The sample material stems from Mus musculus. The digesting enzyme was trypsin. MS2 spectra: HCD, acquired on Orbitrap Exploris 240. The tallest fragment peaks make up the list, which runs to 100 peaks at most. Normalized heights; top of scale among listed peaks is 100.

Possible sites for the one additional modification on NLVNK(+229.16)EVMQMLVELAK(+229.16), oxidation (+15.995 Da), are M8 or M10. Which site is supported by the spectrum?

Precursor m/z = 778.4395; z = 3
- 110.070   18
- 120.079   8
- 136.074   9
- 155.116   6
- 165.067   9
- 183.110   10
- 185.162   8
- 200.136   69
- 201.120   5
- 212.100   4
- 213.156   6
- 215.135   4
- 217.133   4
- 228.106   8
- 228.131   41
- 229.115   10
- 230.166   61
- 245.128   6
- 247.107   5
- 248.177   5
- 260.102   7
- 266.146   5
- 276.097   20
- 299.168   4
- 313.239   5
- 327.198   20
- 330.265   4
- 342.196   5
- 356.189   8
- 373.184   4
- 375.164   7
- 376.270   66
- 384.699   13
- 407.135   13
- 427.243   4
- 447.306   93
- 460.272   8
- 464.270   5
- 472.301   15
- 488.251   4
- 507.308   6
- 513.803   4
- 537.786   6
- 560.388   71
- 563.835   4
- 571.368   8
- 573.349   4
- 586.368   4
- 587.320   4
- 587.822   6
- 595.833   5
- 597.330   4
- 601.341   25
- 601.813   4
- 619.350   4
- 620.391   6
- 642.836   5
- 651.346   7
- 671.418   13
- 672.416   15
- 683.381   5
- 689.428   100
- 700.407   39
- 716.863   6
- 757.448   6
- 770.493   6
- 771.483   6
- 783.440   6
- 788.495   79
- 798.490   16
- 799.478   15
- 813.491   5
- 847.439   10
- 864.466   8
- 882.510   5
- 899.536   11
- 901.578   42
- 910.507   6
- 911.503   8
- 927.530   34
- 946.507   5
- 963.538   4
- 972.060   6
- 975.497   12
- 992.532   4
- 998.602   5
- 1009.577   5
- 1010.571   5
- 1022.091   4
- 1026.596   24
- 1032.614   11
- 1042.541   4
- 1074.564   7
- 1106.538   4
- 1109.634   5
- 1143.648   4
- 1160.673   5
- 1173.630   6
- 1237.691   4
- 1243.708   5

Localized to M8: NLVNK(+229.16)EVM(+15.99)QMLVELAK(+229.16). The assignment to M8 agrees with b9^2 at 651.346, y7 at 1032.614 and b8 at 1173.630, while the assignment to M10 does not.

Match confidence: 99%
What each peak is: 376.27 y1; 447.31 y2; 560.39 y3; 689.43 y4; 788.50 y5; 901.58 y6; 1032.61 y7; 1160.67 y8; 228.13 b2; 327.20 b3; 798.49 b5; 927.53 b6; 464.27 b6^2; 1026.60 b7; 513.80 b7^2; 1173.63 b8; 587.32 b8^2; 651.35 b9^2; 716.86 b10^2; 671.42 y4-H2O; 1143.65 y8-NH3; 1243.71 y9-CH4SO; 910.51 b6-NH3; 1009.58 b7-NH3; 1109.63 b8-CH4SO; 1237.69 b9-CH4SO; 642.84 b9-NH3^2; 200.14 a2; 770.49 a5; 899.54 a6; 998.60 a7; 185.16 int LV-CO; 201.12 int EV-CO; 213.16 int LV; 217.13 int ML-CO; 229.12 int EV; 245.13 int ML; 247.11 int VM(+15.99); 260.10 int QM; 276.10 int M(+15.99)Q; 342.20 int LVE; 373.18 int QML; 375.16 int VM(+15.99)Q; 407.14 int M(+15.99)QM; 472.30 int NK(+229.16); 571.37 int VNK(+229.16); 586.37 int K(+229.16)EV; 601.34 int NK(+229.16)E; 700.41 int VNK(+229.16)E; 230.17 intact tag; 587.82 b8^2 13C